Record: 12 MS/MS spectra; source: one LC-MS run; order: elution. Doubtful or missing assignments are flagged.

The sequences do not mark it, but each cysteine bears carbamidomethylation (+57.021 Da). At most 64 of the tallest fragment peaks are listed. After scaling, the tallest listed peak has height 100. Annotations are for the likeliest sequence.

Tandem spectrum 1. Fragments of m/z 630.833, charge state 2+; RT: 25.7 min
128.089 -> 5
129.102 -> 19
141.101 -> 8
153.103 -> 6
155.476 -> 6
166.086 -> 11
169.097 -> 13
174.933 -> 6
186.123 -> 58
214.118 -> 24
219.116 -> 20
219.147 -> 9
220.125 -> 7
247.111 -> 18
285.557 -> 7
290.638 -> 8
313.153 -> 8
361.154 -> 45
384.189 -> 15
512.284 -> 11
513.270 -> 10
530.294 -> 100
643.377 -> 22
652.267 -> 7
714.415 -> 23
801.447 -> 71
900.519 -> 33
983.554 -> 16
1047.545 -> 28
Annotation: y5 530.29, y6 643.38, y7 714.42, y8 801.45, y9 900.52, y10 1047.55, b2 214.12, b3 361.15, y1-H2O 129.10, y5-H2O 512.28, y5-NH3 513.27, y10-CH4SO 983.55, a2 186.12, int(VM[Oxidation]-CO) 219.12, int(VM[Oxidation]) 247.11, int(PTN) 313.15, int(PTNA) 384.19
Ranking:
- NVM[Oxidation]VSALPTNAK (confident)
Formula: C53H93N15O18S | Theoretical neutral mass: 1259.6544 Da | From protein: Sulfite reductase [NADPH] subunit beta (MET5, P47169)

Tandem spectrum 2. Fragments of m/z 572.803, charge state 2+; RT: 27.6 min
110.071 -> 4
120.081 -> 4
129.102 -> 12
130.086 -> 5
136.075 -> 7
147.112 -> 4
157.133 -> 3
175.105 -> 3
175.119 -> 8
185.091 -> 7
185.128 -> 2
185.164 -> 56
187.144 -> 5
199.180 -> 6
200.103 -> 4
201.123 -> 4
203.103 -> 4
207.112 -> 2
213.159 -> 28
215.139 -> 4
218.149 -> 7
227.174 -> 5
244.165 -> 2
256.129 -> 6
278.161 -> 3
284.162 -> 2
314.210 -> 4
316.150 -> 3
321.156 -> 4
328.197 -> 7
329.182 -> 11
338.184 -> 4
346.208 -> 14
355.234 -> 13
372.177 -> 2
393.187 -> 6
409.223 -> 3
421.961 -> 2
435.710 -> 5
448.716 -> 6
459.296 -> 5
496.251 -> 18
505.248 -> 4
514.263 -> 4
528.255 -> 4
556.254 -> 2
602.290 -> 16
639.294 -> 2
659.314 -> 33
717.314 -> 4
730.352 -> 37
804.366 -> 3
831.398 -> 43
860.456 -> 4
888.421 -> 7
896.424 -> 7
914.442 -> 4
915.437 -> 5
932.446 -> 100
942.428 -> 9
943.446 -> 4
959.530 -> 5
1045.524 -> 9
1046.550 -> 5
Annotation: y1 175.12, y2 338.18, y3 409.22, y4 496.25, y5 659.31, y6 730.35, y7 831.40, y8 932.45, y9 1045.52, b2 213.16, b3 314.21, y2-NH3 321.16, y8-H2O 914.44, y9-H2O++ 514.26, a2 185.16, int(TT-H2O) 185.09, int(LT-CO) 187.14, int(TT) 203.10, int(LT) 215.14, imm Y 136.08
Ranking:
- VLTTAYSAYR (confident)
Formula: C52H81N13O16 | Theoretical neutral mass: 1143.5924 Da | From protein: Small ribosomal subunit protein mS29 (RSM23, Q01163)

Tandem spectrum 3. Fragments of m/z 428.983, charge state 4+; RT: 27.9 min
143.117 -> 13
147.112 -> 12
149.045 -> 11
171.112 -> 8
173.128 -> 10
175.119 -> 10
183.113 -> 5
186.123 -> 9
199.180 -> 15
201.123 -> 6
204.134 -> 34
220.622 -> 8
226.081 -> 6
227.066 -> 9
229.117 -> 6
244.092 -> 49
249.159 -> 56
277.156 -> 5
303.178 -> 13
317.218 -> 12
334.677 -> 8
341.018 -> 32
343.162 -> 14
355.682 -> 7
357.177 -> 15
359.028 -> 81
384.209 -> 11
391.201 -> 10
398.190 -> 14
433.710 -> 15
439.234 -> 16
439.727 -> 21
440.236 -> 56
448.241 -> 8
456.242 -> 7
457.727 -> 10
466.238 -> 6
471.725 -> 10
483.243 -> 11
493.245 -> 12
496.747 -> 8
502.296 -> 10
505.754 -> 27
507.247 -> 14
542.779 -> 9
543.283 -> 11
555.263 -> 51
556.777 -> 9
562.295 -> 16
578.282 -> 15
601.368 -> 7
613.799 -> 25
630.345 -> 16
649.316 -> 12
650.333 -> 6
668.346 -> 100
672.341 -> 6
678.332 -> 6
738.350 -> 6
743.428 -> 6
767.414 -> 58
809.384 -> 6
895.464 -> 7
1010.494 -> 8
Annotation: y1 147.11, y2 204.13, y3 317.22, y5 502.30, y6 601.37, b2 171.11, b9++ 483.24, b10++ 556.78, b13+++ 466.24, y2-H2O 186.12, a2 143.12
Ranking:
- VASIDREHGFVNAIGK (probable)
Formula: C75H121N23O23 | Theoretical neutral mass: 1711.9006 Da | From protein: rRNA biogenesis protein RRP5 (RRP5, Q05022)

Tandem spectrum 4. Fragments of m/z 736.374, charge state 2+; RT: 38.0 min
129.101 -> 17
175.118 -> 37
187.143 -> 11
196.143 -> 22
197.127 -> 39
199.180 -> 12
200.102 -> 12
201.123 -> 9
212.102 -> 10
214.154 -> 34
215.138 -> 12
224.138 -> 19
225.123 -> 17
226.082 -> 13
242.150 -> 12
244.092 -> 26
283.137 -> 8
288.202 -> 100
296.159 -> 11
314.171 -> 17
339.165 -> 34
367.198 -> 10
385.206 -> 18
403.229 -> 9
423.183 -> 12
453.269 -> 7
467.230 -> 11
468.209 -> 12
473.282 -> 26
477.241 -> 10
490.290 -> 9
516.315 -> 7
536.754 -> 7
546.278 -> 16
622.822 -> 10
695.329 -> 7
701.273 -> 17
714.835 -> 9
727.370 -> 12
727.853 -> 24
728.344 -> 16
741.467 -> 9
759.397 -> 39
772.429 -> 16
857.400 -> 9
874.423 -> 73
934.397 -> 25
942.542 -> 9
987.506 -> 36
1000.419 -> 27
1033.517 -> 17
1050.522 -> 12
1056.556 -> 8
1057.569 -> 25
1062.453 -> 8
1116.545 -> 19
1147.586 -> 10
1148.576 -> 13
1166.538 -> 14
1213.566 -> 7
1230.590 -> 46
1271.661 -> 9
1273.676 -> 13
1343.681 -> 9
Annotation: y1 175.12, y2 288.20, y3 403.23, y4 516.32, y6 759.40, y7 874.42, y8 987.51, y9 1116.55, y10 1230.59, y11 1343.68, b2 242.15, y7-NH3 857.40, y10-NH3 1213.57, b2-H2O 224.14, b2-NH3 225.12, b3-NH3 339.17, b4-NH3 468.21, b6-H2O 695.33, b10-H2O 1166.54, a2 214.15, precursor-H2O++ 727.37, precursor-NH3++ 727.85, int(NE-H2O) 226.08, int(NE) 244.09
Ranking:
- QLNEIDNELDIR (confident)
Formula: C61H102N18O24 | Theoretical neutral mass: 1470.7314 Da | From protein: Antiviral helicase SKI2 (SKI2, P35207)

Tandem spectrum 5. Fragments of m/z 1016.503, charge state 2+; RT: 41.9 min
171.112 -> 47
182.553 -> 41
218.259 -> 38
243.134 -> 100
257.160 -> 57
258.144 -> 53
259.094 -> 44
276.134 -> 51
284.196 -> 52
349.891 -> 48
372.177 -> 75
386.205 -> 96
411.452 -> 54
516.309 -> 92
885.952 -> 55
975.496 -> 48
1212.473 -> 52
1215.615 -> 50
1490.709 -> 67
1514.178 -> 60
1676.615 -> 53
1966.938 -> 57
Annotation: y4 516.31, y12 1490.71, b2 171.11, b3 284.20, y2-H2O 257.16, y2-NH3 258.14, y3-NH3 386.21
Ranking:
- GIIEEFQNNNDLELQQK (probable)
Formula: C87H138N24O32 | Theoretical neutral mass: 2030.9909 Da | From protein: Synchronized import protein 1 (SYO1, Q07395)

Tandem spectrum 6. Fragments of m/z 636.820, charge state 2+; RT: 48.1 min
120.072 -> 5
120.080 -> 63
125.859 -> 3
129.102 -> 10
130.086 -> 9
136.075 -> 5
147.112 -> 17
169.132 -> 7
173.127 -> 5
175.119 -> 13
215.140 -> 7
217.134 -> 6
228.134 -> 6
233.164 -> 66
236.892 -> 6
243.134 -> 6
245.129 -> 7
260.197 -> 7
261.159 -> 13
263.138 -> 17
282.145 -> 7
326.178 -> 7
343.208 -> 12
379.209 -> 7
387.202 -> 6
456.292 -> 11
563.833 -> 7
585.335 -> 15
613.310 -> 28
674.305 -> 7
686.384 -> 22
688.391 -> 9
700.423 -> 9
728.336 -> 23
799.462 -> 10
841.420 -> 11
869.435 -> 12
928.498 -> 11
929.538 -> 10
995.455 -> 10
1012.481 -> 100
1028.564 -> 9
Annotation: y1 175.12, y3 379.21, y5 613.31, y6 728.34, y7 841.42, y9 1012.48, b2 261.16, y9-NH3 995.46, a2 233.16, int(NL) 228.13, imm F 120.08
Ranking:
- FIGNLDSFGFR (confident)
Formula: C60H85N15O16 | Theoretical neutral mass: 1271.6299 Da

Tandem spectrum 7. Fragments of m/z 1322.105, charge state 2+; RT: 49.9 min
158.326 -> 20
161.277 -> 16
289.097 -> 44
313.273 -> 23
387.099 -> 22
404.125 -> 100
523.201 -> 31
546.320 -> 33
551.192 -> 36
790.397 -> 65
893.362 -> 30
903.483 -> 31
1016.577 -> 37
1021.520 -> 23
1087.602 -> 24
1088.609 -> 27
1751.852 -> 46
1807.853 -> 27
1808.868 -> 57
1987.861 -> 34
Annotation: y5 546.32, y7 790.40, y8 903.48, y10 1087.60, b2 289.10, b3 404.13, b4 551.19, b7 893.36, b3-NH3 387.10, a4 523.20, y10 iso1 1088.61
Ranking:
- CQDFVWGPDSNSYALIDETGQIK (probable)
Formula: C116H171N29O40S | Theoretical neutral mass: 2642.1959 Da | From protein: Coatomer subunit beta' (SEC27, P41811)

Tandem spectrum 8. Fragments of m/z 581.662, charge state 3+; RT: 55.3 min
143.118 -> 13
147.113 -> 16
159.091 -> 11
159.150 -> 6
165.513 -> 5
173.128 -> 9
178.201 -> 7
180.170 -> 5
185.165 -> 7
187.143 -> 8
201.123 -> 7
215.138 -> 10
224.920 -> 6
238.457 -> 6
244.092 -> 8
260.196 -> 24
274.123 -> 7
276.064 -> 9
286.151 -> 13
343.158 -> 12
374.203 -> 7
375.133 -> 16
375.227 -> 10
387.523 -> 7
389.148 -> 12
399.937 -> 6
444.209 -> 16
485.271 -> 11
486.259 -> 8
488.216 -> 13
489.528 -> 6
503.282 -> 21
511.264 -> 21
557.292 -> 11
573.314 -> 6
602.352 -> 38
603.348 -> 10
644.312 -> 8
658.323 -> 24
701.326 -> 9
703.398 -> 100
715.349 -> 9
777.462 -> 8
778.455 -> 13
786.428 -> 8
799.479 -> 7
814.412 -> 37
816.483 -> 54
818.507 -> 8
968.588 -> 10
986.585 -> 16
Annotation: y1 147.11, y2 260.20, y3 375.23, y4 503.28, y5 602.35, y6 703.40, y7 816.48, y9 986.59, b2 274.12, b3 389.15, b4 488.22, b6 658.32, b8 814.41, y4-H2O 485.27, y4-NH3 486.26, y9-H2O 968.59, int(TV-CO) 173.13, int(LT-CO) 187.14, int(TV) 201.12, int(LT) 215.14, int(QD) 244.09, int(CD) 276.06, int(VQD) 343.16, int(CDV) 375.13, int(TVQD) 444.21
Ranking:
- LCDVLGVGLLTVQDIK (confident)
Formula: C77H135N19O24S | Theoretical neutral mass: 1741.9648 Da | From protein: tRNA (guanosine(18)-2'-O)-methyltransferase (TRM3, Q07527)

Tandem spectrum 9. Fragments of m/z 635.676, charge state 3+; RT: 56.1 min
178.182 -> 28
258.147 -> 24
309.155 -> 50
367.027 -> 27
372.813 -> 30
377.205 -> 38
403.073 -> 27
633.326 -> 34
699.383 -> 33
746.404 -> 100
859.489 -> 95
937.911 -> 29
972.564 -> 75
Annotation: y3 377.21, y5 633.33, y6 746.40, y7 859.49, y8 972.56, b7 699.38, y2-H2O 258.15
Ranking:
- QAAMIALSM[Oxidation]ILIQQTEK (likely)
- QAAM[Oxidation]IALSMILIQQTEK (unlikely)
Localization is not certain.
From protein: 26S proteasome regulatory subunit RPN2 (RPN2, P32565)

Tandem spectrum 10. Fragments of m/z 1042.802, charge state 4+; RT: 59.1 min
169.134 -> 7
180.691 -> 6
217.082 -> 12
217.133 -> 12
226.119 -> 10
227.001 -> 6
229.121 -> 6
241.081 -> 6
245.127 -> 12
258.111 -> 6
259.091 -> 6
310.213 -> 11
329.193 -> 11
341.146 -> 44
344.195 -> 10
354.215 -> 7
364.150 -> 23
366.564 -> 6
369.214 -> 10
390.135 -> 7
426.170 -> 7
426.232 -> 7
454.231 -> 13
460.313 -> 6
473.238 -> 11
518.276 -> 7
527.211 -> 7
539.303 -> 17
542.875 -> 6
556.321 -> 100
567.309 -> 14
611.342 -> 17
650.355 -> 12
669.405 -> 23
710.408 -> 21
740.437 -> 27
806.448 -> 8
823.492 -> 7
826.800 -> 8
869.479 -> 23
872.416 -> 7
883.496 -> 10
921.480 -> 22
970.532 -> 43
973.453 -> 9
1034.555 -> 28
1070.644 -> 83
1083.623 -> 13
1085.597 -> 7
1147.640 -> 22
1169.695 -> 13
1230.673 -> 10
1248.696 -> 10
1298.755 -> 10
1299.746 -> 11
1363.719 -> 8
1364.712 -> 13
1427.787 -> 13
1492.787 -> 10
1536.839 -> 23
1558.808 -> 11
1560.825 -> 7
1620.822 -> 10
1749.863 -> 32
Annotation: y5 556.32, y6 669.41, y7 740.44, y8 869.48, y9 970.53, y10 1083.62, y14 1536.84, b8 806.45, b9 921.48, b10 1034.56, b11 1147.64, b12 1248.70, b13 1363.72, b15 1620.82, b16 1749.86, y28-H2O++ 1558.81, b12-H2O 1230.67, int(TD) 217.08, int(PF-CO) 217.13, int(PQ) 226.12, int(EE-H2O) 241.08, int(PF) 245.13, int(QE) 258.11, int(EE) 259.09, int(PVL) 310.21, int(PQD) 341.15, int(PFV) 344.20, int(LPQD) 454.23, int(EPFV) 473.24, int(PVLPQD) 650.36, b13 iso1 1364.71
Ranking:
- LVQGLHSADILTDQEEPFVETPVLPQDLLTEAIPGNIR (probable)
Formula: C186H299N47O61 | Theoretical neutral mass: 4167.1740 Da | From protein: General transcription and DNA repair factor IIH helicase subunit XPD/RAD3 (RAD3, P06839)

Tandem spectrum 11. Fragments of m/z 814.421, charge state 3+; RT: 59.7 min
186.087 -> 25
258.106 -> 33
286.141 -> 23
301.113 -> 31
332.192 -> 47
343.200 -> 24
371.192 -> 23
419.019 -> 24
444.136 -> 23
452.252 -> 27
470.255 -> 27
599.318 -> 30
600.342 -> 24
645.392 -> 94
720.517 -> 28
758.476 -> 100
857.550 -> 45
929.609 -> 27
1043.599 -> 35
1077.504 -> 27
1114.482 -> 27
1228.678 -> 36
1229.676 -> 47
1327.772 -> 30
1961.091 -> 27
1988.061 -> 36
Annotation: y3 332.19, y6 645.39, y7 758.48, y8 857.55, y10 1043.60, y12 1228.68, y13 1327.77, b3 258.11, b4 371.19, b5 470.26, b10 1114.48, b5-H2O 452.25, b6-H2O 599.32, int(AN) 186.09, int(DAV) 286.14, int(AND) 301.11, y12 iso1 1229.68
Ranking:
- EGALVFSSCYVANDAVLSLLGQK (probable)
Formula: C108H173N27O35S | Theoretical neutral mass: 2440.2308 Da | From protein: 5-aminolevulinate synthase, mitochondrial (HEM1, P09950)

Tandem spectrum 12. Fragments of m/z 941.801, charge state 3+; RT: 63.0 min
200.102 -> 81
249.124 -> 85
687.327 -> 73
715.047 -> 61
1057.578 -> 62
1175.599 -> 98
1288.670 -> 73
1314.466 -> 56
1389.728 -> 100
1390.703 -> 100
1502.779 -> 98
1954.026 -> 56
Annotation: y6 687.33, y10 1175.60, y11 1288.67, y12 1389.73, y13 1502.78, a2 249.12, int(AQ) 200.10
Ranking:
- EFAQVDTGSSADILTLLDFLHSCGVK (possible)

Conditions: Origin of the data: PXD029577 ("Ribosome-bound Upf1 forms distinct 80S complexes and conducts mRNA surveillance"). The sample under study is from Saccharomyces cerevisiae. The study asks when and how the nonsense-mediated mRNA decay factors Upf1, Upf2 and Upf3 associate with ribosomes in yeast. FLAG-tagged wild-type and mutant Upf proteins were immunopurified with their bound ribosomes, and the input and immunopurified ribosome fractions were analysed by mass spectrometry. Biological triplicates of each strain were measured in technical triplicate. Experimental condition: method: Orbitrap Fusion Lumos, C-terminal FLAG tag dataset. Digestion enzyme: trypsin.